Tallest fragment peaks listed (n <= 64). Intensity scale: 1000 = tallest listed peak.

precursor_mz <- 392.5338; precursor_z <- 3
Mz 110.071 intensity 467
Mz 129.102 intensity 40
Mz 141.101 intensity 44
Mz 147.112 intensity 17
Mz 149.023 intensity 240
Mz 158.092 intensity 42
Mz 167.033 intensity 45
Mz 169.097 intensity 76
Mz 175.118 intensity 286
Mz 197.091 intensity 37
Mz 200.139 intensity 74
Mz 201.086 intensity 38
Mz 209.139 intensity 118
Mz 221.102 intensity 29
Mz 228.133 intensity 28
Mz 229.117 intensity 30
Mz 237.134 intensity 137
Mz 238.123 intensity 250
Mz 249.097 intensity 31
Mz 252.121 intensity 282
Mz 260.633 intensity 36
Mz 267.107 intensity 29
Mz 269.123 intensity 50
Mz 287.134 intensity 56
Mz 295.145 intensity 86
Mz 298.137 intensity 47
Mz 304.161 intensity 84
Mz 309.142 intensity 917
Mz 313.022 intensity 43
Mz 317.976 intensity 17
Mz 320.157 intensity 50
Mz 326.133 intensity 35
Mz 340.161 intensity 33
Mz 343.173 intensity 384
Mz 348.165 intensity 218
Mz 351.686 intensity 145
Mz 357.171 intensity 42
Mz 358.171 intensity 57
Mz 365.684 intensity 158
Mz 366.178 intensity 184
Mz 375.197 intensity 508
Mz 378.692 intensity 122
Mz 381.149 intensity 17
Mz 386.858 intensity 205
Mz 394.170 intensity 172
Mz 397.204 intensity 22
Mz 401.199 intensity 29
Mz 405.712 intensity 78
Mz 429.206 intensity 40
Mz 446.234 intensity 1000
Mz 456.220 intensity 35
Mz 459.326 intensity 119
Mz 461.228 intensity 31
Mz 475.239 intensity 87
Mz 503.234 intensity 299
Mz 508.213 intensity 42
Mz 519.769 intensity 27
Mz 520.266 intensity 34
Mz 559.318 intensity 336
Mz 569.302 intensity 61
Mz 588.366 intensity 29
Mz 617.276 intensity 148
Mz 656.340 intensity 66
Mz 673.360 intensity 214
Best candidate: HVEHNLAAER
Certainty: 0.99
Molecular formula: C49H78N18O16
Theoretical neutral mass: 1174.5843 Da
Intensity explained: 74%
Measured neutral mass: 1174.580 Da
Order not fixed by the main ion series: none
Peak annotations:
Mz 110.071 intensity 467 label imm H
Mz 129.102 intensity 40 label ?
Mz 141.101 intensity 44 label ?
Mz 147.112 intensity 17 label ?
Mz 149.023 intensity 240 label ?
Mz 158.092 intensity 42 label y1-NH3
Mz 167.033 intensity 45 label ?
Mz 169.097 intensity 76 label ?
Mz 175.118 intensity 286 label y1
Mz 197.091 intensity 37 label ?
Mz 200.139 intensity 74 label internal NL-CO
Mz 201.086 intensity 38 label internal AE
Mz 209.139 intensity 118 label a2
Mz 221.102 intensity 29 label ?
Mz 228.133 intensity 28 label internal NL
Mz 229.117 intensity 30 label internal VE
Mz 237.134 intensity 137 label b2
Mz 238.123 intensity 250 label ?
Mz 249.097 intensity 31 label internal EH-H2O
Mz 252.121 intensity 282 label b4^2+
Mz 260.633 intensity 36 label ?
Mz 267.107 intensity 29 label internal EH
Mz 269.123 intensity 50 label ?
Mz 287.134 intensity 56 label y2-NH3
Mz 295.145 intensity 86 label ?
Mz 298.137 intensity 47 label ?
Mz 304.161 intensity 84 label y2
Mz 309.142 intensity 917 label b5^2+
Mz 313.022 intensity 43 label ?
Mz 317.976 intensity 17 label ?
Mz 320.157 intensity 50 label ?
Mz 326.133 intensity 35 label ?
Mz 340.161 intensity 33 label ?
Mz 343.173 intensity 384 label ?
Mz 348.165 intensity 218 label b3-H2O
Mz 351.686 intensity 145 label ?
Mz 357.171 intensity 42 label b6-NH3^2+
Mz 358.171 intensity 57 label y3-NH3
Mz 365.684 intensity 158 label b6^2+
Mz 366.178 intensity 184 label b3
Mz 375.197 intensity 508 label y3
Mz 378.692 intensity 122 label ?
Mz 381.149 intensity 17 label internal EHN
Mz 386.858 intensity 205 label p-NH3^3+
Mz 394.170 intensity 172 label ?
Mz 397.204 intensity 22 label y7-NH3^2+
Mz 401.199 intensity 29 label b7^2+
Mz 405.712 intensity 78 label y7^2+
Mz 429.206 intensity 40 label y4-NH3
Mz 446.234 intensity 1000 label y4
Mz 456.220 intensity 35 label ?
Mz 459.326 intensity 119 label ?
Mz 461.228 intensity 31 label y8-H2O^2+
Mz 475.239 intensity 87 label a4
Mz 503.234 intensity 299 label b4
Mz 508.213 intensity 42 label ?
Mz 519.769 intensity 27 label y9^2+
Mz 520.266 intensity 34 label y9^2+ isotope
Mz 559.318 intensity 336 label y5
Mz 569.302 intensity 61 label ?
Mz 588.366 intensity 29 label ?
Mz 617.276 intensity 148 label b5
Mz 656.340 intensity 66 label y6-NH3
Mz 673.360 intensity 214 label y6

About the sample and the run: This one is from Homo sapiens. Fragmentation by HCD.